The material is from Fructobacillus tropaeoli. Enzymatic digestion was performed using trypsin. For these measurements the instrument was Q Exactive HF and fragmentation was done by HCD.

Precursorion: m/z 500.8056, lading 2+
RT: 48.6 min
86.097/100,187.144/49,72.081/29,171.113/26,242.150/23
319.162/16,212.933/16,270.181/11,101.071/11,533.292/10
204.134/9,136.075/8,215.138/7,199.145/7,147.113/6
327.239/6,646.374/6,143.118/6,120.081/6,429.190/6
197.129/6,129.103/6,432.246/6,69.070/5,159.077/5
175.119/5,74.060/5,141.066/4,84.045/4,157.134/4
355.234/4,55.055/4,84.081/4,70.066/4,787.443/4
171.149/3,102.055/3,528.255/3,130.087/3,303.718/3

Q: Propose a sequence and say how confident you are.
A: IGALITIN[Deamidated]GK (confidence 99%)

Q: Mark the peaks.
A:
mz,ion
86.10,imm(L/I)
187.14,internal-IT-28
171.11,b2
242.15,b3
319.16,y3
533.29,y5
204.13,y2
215.14,internal-IT
147.11,y1
327.24,a4
646.37,y6
143.12,a2
197.13,internal-IT-18
129.10,y1-18
432.25,y4
74.06,imm(T)
355.23,b4
84.08,imm(K-17)
130.09,y1-17